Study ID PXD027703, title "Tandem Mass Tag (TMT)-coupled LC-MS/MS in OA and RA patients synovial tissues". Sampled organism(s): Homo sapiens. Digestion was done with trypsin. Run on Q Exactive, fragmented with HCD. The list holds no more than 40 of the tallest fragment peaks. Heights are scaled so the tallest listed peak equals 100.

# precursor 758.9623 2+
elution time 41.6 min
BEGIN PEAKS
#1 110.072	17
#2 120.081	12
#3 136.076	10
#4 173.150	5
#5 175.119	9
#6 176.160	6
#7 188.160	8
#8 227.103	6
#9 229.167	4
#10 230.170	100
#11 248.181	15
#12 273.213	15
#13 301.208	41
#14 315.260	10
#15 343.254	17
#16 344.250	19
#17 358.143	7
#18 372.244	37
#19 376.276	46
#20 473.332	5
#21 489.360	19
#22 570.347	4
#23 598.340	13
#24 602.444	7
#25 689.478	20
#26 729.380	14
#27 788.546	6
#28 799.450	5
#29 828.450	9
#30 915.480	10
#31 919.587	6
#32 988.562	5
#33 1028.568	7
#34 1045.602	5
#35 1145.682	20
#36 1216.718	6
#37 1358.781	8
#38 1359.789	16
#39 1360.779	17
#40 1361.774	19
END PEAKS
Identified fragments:
376.276  y1+
489.360  y2+
602.444  y3+
689.478  y4+
788.546  y5+
919.587  y6+
1145.682  y8+
1216.718  y9+
301.208  b1+
372.244  b2+
598.340  b4+
729.380  b5+
828.450  b6+
915.480  b7+
1028.568  b8+
273.213  a1+
344.250  a2+
570.347  a4+
227.103  internal PE
358.143  internal PEM
230.170  intact tag
Possible peptides:
  [TMT6plex]-AAPEMVSLLK[TMT6plex]	secure
Modifications: a TMT 6/10/11-plex tag on the N-terminus and a TMT 6/10/11-plex tag on K10
Chemical formula: C63[13C]8H123N13[15N]2O18S
Share of listed intensity explained: 68%
Source protein: Glutaryl-CoA dehydrogenase, mitochondrial (GCDH, Q92947)
Species: Homo sapiens